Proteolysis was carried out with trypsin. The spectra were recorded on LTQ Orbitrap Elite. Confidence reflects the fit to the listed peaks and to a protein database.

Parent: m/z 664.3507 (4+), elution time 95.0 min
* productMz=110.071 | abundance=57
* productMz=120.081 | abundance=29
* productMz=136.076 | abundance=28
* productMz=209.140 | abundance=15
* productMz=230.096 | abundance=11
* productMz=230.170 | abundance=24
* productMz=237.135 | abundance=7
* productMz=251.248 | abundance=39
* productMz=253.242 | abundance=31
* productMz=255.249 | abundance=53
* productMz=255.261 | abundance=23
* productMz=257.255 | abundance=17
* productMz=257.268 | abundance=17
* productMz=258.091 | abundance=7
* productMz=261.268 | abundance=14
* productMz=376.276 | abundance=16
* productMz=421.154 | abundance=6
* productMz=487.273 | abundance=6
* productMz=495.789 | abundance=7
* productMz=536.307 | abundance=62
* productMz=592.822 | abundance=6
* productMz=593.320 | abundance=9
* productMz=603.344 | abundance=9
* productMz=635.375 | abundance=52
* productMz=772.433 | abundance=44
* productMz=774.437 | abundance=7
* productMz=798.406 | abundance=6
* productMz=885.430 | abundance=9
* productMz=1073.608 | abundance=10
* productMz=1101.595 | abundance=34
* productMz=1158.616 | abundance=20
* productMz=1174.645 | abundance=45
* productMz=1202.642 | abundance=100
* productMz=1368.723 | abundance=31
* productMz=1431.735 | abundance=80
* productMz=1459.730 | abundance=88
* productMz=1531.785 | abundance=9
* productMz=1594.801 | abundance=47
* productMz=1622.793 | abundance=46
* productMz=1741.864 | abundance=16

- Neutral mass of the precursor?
  2653.374 Da, which is the difference m/z − 1.00728 multiplied by 4.

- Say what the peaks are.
  1202.64 is b9, 1459.73 is b11, 1431.74 is a11, 536.31 is y2, 110.07 is H immonium, 635.38 is y3, 1594.80 is a12, 1622.79 is b12, 1174.65 is a9, 772.43 is y4, 1101.60 is b8, 120.08 is F immonium, 136.08 is Y immonium, 230.17 is whole tag, 376.28 is y1, 209.14 is internal HV-CO, 230.10 is internal PC(cam)-CO, 1073.61 is a8, 603.34 is b3-NH3, 885.43 is b13(2+), 593.32 is b9-NH3(2+), 258.09 is internal PC(cam), 774.44 is b5, 237.14 is internal HV, 421.15 is internal PC(cam)Y, 487.27 is b7(2+), 592.82 is b9-H2O(2+)

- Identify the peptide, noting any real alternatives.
  * (tmt)-AYRPGQAQTPC(cam)YFIHVC(cam)K(tmt) (prob. 0.99)

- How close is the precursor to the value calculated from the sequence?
  m/z calculated: 664.3489. Resulting error: +2.8 ppm.

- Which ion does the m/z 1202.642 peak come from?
  The ion b9 gives the peak at m/z 1202.642; it corresponds to the first 9 residues (AYRPGQAQT), charge 1+.

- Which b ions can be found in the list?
  b5, b7, b8, b9, b11, b12 and b13.